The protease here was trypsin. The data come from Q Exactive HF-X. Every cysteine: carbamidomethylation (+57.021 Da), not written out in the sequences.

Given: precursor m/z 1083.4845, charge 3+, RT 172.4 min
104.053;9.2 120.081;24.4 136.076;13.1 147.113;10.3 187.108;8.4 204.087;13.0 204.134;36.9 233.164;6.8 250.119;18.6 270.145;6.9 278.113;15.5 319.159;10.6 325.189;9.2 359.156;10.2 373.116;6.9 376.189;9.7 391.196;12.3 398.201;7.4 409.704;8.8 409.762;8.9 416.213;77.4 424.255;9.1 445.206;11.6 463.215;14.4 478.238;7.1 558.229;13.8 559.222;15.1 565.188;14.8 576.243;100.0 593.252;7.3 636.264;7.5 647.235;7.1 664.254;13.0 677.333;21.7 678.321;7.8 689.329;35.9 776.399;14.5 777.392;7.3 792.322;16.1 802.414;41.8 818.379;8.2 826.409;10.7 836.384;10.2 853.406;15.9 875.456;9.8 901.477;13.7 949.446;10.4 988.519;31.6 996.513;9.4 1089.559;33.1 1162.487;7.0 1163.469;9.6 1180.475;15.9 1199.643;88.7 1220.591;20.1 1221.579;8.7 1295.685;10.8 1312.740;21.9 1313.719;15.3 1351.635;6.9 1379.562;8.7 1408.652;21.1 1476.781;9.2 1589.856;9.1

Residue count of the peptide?
Length: 31 residues.

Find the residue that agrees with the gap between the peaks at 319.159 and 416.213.
Gap of 97.054 observed, consistent with residue mass 97.053 for proline (P).

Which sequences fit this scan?
NYDGDVQSDSVAQGFGSLGMMTSVLICPDGK (prob. 99%)

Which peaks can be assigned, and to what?
104.053 = imm. M; 120.081 = imm. F; 136.076 = imm. Y; 147.113 = y(1); 187.108 = y(2)-NH3; 204.134 = y(2); 250.119 = a(2); 278.113 = b(2); 319.159 = y(3); 373.116 = internal-CPD; 398.201 = y(4)-H2O; 416.213 = y(4); 558.229 = y(5)-H2O; 559.222 = y(5)-NH3; 565.188 = b(5); 576.243 = y(5); 636.264 = a(6); 647.235 = b(6)-NH3; 664.254 = b(6); 689.329 = y(6); 792.322 = b(7); 802.414 = y(7); 901.477 = y(8); 988.519 = y(9); 1089.559 = y(10); 1180.475 = b(11); 1220.591 = y(11); 1351.635 = y(12); 1379.562 = b(13); 1408.652 = y(13)

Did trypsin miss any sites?
None.

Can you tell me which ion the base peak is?
The ion observed at m/z 576.243 is y(5). It represents the last 5 residues (CPDGK), charge 1+.

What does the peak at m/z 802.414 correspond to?
m/z 802.414 is due to y(7), that is, the last 7 residues (LICPDGK), charge 1+.